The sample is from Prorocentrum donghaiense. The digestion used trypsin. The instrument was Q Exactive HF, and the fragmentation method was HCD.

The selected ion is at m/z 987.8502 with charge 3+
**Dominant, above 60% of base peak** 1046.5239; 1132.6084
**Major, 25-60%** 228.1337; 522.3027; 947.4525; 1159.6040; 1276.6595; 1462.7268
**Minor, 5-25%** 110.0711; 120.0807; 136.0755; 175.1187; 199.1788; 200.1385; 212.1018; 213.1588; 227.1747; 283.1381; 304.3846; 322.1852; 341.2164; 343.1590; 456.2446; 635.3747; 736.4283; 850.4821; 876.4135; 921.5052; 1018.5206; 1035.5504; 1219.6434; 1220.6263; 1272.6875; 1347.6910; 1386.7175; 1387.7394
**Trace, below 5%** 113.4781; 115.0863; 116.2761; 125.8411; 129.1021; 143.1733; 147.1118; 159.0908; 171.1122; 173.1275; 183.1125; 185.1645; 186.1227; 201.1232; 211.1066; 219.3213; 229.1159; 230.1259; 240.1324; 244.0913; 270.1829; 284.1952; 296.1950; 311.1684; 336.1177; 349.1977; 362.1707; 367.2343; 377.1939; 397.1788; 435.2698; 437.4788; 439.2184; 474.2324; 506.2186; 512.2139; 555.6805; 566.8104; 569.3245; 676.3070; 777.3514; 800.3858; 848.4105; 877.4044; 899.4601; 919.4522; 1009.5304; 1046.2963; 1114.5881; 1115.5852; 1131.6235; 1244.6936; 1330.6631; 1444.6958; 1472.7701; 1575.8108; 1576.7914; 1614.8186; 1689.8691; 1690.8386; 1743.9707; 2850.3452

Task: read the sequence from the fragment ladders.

The precursor at m/z 987.8502, charge 3+, has a neutral mass of 2960.529 Da.

y series, C-terminal end first, starting from the mass of water plus a proton (19.018):
y1 175.1187: +156.1009 = R
y2 322.1852: +147.0665 = F
y3 435.2698: +113.0846 = L/I
y4 522.3027: +87.0329 = S
y6 736.4283: +214.1256 = maybe L/I + T; order not shown
y7 850.4821: +114.0538 = N
y8 921.5052: +71.0231 = A
y9 1035.5504: +114.0452 = N
y10 1132.6084: +97.0580 = P
y11 1219.6434: +87.0350 = S
y12 1276.6595: +57.0161 = G
y13 1347.6910: +71.0315 = A
y14 1462.7268: +115.0358 = D
y15 1575.8108: +113.0840 = L/I
y16 1689.8691: +114.0583 = N
How far from the last y ion to MH+? 1271.67 = an open gap

The b-ion series, read from the N-terminus, with a start of 1.007 (one proton):
b? 676.3070: +675.2997 = an open gap
b? 777.3514: +101.0444 = T
b? 876.4135: +99.0621 = V
b? 947.4525: +71.0390 = A
b? 1046.5239: +99.0714 = V
b? 1159.6040: +113.0801 = L/I
b? 1272.6875: +113.0835 = L/I
b? 1386.7175: +114.0300 = N
b? 1614.8186: +228.1011 = maybe D + L/I, or E + V, or M + P, or N + N; order not shown

What the steps support is [gap 675.2997]TVAVLLNLDAGSPNAN[gap 214.1256]SLFR; they leave the rest open. Mass does not tell L from I, so L stands for either.

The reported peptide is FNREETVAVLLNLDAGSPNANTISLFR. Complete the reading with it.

FNREE weighs 675.298, for the gap of 675.2997.
TI weighs 214.132, for the gap of 214.1256.
Its calculated mass is 2960.536 Da, and the precursor gives 2960.529.

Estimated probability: 99%
Identified fragments: 120.0807 [imm(F)], 171.1122 [int(VA)], 173.1275 [int(TV-CO)], 175.1187 [y1], 183.1125 [int(TV-H2O)], 185.1645 [int(VL-CO)], 199.1788 [int(LL-CO)], 200.1385 [int(LN-CO)], 201.1232 [int(TV)], 212.1018 [int(PN)], 213.1588 [int(VL)], 227.1747 [int(LL)], 228.1337 [int(LN)], 229.1159 [int(LD)], 244.0913 [int(DAG)], 270.1829 [int(VAV)], 283.1381 [int(PNA)], 284.1952 [int(AVL)], 322.1852 [y2], 341.2164 [int(LLN)], 343.1590 [int(NLD)], 397.1788 [int(PNAN)], 435.2698 [y3], 456.2446 [int(LNLD)], 474.2324 [b8^2+], 522.3027 [y4], 566.8104 [y10^2+], 676.3070 [b5], 736.4283 [y6], 777.3514 [b6], 850.4821 [y7], 876.4135 [b7], 921.5052 [y8], 947.4525 [b8], 1018.5206 [y9-NH3], 1035.5504 [y9], 1046.5239 [b9], 1114.5881 [y10-H2O], 1115.5852 [y10-NH3], 1132.6084 [y10], 1159.6040 [b10], 1219.6434 [y11], 1220.6263 [b23^2+], 1244.6936 [a11], 1272.6875 [b11], 1276.6595 [y12], 1330.6631 [y13-NH3], 1347.6910 [y13], 1386.7175 [b12], 1444.6958 [y14-H2O], 1462.7268 [y14], 1575.8108 [y15], 1614.8186 [b14], 1689.8691 [y16]